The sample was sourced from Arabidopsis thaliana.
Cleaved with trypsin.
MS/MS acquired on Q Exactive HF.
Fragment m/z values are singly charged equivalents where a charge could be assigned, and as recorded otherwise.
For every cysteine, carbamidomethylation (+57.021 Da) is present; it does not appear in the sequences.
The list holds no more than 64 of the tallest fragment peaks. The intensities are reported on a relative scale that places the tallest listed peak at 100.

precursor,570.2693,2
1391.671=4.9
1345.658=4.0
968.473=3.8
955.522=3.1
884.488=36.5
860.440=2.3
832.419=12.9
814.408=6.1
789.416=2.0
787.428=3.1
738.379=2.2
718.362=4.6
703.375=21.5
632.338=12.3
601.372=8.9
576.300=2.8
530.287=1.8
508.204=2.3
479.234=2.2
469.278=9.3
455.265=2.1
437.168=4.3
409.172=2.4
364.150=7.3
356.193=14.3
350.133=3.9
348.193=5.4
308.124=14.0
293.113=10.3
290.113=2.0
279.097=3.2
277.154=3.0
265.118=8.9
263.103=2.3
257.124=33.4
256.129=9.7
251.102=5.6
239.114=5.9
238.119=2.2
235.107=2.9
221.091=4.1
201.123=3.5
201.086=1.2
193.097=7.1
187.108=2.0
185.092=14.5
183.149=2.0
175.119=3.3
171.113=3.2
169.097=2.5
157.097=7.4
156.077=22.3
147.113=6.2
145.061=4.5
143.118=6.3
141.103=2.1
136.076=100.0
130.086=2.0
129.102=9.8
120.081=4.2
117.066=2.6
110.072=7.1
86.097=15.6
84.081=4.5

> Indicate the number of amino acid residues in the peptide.
It has 10 residues.

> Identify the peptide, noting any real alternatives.
SGYEAYLVTH (prob. 0.99)

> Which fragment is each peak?
136.076 (imm(Y)) | 257.124 (y2) | 156.077 (y1) | 703.375 (y6) | 86.097 (imm(L/I)) | 356.193 (y3) | 308.124 (b3) | 832.419 (y7) | 632.338 (y5) | 293.113 (int YE) | 469.278 (y4) | 265.118 (int YE-28) | 364.150 (int YEA) | 110.072 (imm(H)) | 193.097 (int GY-28) | 814.408 (y7-18) | 239.114 (y2-18) | 348.193 (int AYL) | 145.061 (b2) | 437.168 (b4) | 221.091 (int GY) | 350.133 (int GYE) | 201.123 (int VT) | 277.154 (int YL) | 235.107 (int AY) | 117.066 (a2) | 409.172 (a4) | 508.204 (b5) | 290.113 (b3-18) | 201.086 (int EA)

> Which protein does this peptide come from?
Beta-glucosidase 23 (BGLU23, Q9SR37), residues 235 to 244; it is shared, with other genes numbering 2.

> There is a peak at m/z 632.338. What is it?
What appears at m/z 632.338 is y5, namely the last 5 residues (YLVTH), charge 1+.

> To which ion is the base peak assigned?
m/z 136.076 is imm(Y): the immonium ion of tyrosine.